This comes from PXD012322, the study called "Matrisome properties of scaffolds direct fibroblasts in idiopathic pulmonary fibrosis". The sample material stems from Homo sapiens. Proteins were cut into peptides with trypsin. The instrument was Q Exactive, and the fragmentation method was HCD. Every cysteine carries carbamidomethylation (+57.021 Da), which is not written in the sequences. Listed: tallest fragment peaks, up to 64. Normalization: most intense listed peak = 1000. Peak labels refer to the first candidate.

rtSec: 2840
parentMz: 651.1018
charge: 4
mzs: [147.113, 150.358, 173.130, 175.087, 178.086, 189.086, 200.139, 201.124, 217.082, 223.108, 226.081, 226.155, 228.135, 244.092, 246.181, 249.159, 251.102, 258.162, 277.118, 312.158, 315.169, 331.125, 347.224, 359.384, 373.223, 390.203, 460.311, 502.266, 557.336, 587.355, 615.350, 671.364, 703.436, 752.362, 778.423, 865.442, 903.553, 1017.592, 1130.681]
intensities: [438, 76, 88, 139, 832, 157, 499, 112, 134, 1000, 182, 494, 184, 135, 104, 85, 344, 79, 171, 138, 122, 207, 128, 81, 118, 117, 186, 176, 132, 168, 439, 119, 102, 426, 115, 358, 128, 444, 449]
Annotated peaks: 147.113 (y1), 189.086 (int. SE-CO), 200.139 (int. NI-CO), 201.124 (int. SL), 217.082 (int. SE), 223.108 (a2), 226.081 (int. EN-H2O), 226.155 (int. PK), 228.135 (int. NI), 244.092 (int. EN), 246.181 (y2), 251.102 (b2), 277.118 (int. FE), 312.158 (b5++), 331.125 (int. SEN), 347.224 (y3), 373.223 (int. PKF), 390.203 (int. FEI), 460.311 (y4), 502.266 (int. PKFE), 557.336 (y5-H2O), 615.350 (int. PKFEI), 703.436 (y6), 752.362 (b6), 778.423 (y14-H2O++), 865.442 (b7), 903.553 (y8), 1017.592 (y9), 1130.681 (y10)
First choice: YSPKFEIYSENILNSLKDITVK - 99%
Theoretical neutral mass: 2600.3738 Da
Mass error: +1.7 ppm
Intensity explained: 81%
Cleavages seen: 12 of 21
Observed mass: 2600.378 Da
Stretches of unproven order: Y1-S2, P3-F5, Y8-I12, S15-L16, K17-D18